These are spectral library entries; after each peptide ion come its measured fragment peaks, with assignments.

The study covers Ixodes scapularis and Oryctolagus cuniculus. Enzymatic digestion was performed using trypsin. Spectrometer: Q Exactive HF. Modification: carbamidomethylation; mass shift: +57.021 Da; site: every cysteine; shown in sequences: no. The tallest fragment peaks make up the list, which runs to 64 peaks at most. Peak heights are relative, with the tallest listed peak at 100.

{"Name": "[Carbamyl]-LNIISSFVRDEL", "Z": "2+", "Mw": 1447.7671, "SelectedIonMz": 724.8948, "productMz": [122.0821, 271.1422, 132.0559, 133.0870, 219.0783, 496.8385, 384.2272, 104.0715, 356.2311, 952.4858, 157.0983, 308.0915, 129.1030, 228.1365, 532.2757, 1065.5680, 495.8362, 177.1135, 120.0815, 261.0896, 263.1041, 136.0765, 631.3471, 865.4469, 497.3130, 778.4135, 353.2315, 175.0544, 200.1403, 1048.9656, 124.0816, 479.8270, 477.8251, 171.1150, 1410.5696, 193.0983, 207.1153, 199.1816, 1071.5505, 239.1518, 927.4577, 243.1378, 116.0718, 127.0880, 117.0920], "RelativeIntensity": [100, 24, 20, 17, 15, 15, 14, 13, 10, 9, 9, 9, 8, 7, 6, 5, 5, 4, 4, 4, 2, 2, 2, 2, 2, 2, 2, 2, 1, 1, 1, 1, 1, 1, 1, 1, 1, 1, 1, 1, 1, 1, 1, 1, 1], "ann": ["", "b2", "", "", "", "", "b3", "", "a3", "y8", "b1", "", "a1", "", "y4", "y9", "", "", "immonium F", "", "", "", "y5", "y7", "b4", "y6", "", "", "", "", "", "", "", "", "", "", "", "", "", "", "", "y2-18", "", "", ""]}
Probability: 0.90

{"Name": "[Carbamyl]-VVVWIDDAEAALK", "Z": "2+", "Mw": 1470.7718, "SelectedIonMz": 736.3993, "productMz": [122.0820, 242.1514, 132.0560, 133.0866, 308.0901, 345.0881, 341.2212, 143.0826, 104.0716, 115.0876, 219.0783, 177.1134, 129.1031, 832.4058, 946.4985, 272.9706, 640.4827, 1447.9011, 395.1041, 120.0815, 149.0245, 340.2622, 1131.5731, 116.0714, 159.0931, 1253.2731, 261.0863, 945.4995, 127.0877, 1330.5125, 117.0917, 144.0644, 295.2275, 573.2180, 225.2557, 131.0710, 402.2662, 130.0869, 930.0632, 529.4032, 583.6304, 291.1974, 490.2688, 271.3365, 382.7354, 270.7990, 323.8402], "RelativeIntensity": [100, 27, 15, 13, 13, 12, 12, 12, 10, 7, 7, 5, 5, 3, 3, 3, 3, 2, 2, 2, 2, 2, 2, 2, 2, 2, 2, 2, 2, 2, 2, 2, 2, 2, 1, 1, 1, 1, 1, 1, 1, 1, 1, 1, 1, 1, 1], "ann": ["", "b2", "", "", "", "", "b3", "b1", "", "a1", "", "", "y1-18", "y8", "", "", "", "", "", "", "", "", "y10", "", "immonium W", "", "", "y9", "", "", "", "", "", "", "", "", "", "y1-17", "", "", "", "", "", "", "", "", ""]}
Probability: 0.90

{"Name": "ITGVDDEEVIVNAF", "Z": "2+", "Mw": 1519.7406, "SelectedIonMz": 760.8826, "productMz": [186.0887, 166.0874, 214.1201, 958.4442, 158.0935, 120.0817, 237.1249, 122.0822, 859.3741, 1071.5299, 387.2050, 285.1578, 187.1454, 215.1404, 327.2049, 213.1612, 351.1688, 129.1031, 185.1662, 141.0668, 940.4340, 845.3553, 398.2419, 142.1235, 254.1514, 433.2112, 343.2365, 369.2263, 334.1401, 588.2175, 728.2776, 841.3594, 240.1358, 288.1363, 248.1624, 197.0936, 985.4585, 333.1579, 110.0722, 113.0719, 212.1048, 827.3387, 450.2401, 258.1462, 1141.5453, 1053.5143, 701.3001, 317.1142, 373.1745, 473.1903, 136.0765, 142.0872, 746.2882, 272.1626, 489.1486, 488.2037, 201.1252, 371.2318, 169.1344, 857.3916, 815.4719, 972.4684, 245.0995, 744.3101], "RelativeIntensity": [100, 86, 84, 82, 80, 75, 62, 40, 38, 38, 34, 34, 29, 28, 24, 23, 22, 22, 20, 19, 19, 18, 17, 16, 16, 15, 15, 15, 14, 14, 14, 13, 12, 11, 11, 10, 10, 10, 10, 10, 9, 9, 9, 9, 9, 9, 9, 9, 9, 8, 8, 8, 8, 8, 8, 7, 7, 7, 7, 7, 7, 7, 7, 7], "ann": ["NA internal", "y1", "VN internal", "b9", "NA-28 internal", "immonium F", "y2", "", "b8", "b10", "", "VNA internal", "a2", "b2", "IVN internal", "VI internal", "y3", "", "VI-28 internal", "", "b9-18", "", "IVNA internal", "", "b3-18", "y4-17", "a4", "", "y3-17", "", "", "b8-18", "TGV-18 internal", "", "", "", "", "y3-18", "", "", "", "", "y4", "TGV internal", "", "b10-18", "", "", "TGVD internal", "DEEV internal", "", "", "", "b3", "DDEE internal", "", "", "b4", "", "", "", "", "", ""]}
Probability: 0.99